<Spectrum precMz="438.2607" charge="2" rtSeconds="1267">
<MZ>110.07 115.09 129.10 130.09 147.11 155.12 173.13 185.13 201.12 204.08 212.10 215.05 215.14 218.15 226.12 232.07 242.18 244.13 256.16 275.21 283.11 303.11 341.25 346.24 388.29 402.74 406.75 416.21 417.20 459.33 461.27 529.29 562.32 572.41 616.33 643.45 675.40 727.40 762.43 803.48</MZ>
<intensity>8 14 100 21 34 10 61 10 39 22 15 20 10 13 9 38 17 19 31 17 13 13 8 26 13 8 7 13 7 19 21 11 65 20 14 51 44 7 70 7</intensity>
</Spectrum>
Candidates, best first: {"LSLTDKAK": "99%"}
Mods: none
Molecular formula: C38H70N10O13
Precursor mass error: -6.3 ppm
Backbone bonds with an ion: 7 of 7
Protein match: ATPase AAA-2 domain protein (Fjoh_2583, A5FGR7)
Taxon: Flavobacterium johnsoniae
Precursor neutral mass: 874.507 Da
Stretches of unproven order: none
Peak identities: 129.10 [y1-18] | 130.09 [y1-17] | 147.11 [y1] | 173.13 [a2] | 201.12 [b2] | 215.14 [internal-LT] | 218.15 [y2] | 244.13 [internal-DK] | 346.24 [y3] | 416.21 [internal-TDKA] | 417.20 [internal-SLTD] | 461.27 [y4] | 562.32 [y5] | 675.40 [y6] | 762.43 [y7]
Apparently also in the isolation window: AC[Carbamidomethyl]ALALKK, 2+, precursor 437.76. Ions: 232.07 [b2] | 275.21 [y2] | 303.11 [b3] | 388.29 [y3] | 459.33 [y4] | 572.41 [y5] | 643.45 [y6] | 803.48 [y7]

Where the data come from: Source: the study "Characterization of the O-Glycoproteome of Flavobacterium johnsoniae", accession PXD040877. This sample is of Flavobacterium johnsoniae UW101 origin. Sample details: strain: UW101; material: soluble fraction; extract: SDS-PAGE gel bands, trypsin digest. enzyme=trypsin. The instrument was Orbitrap Fusion Lumos.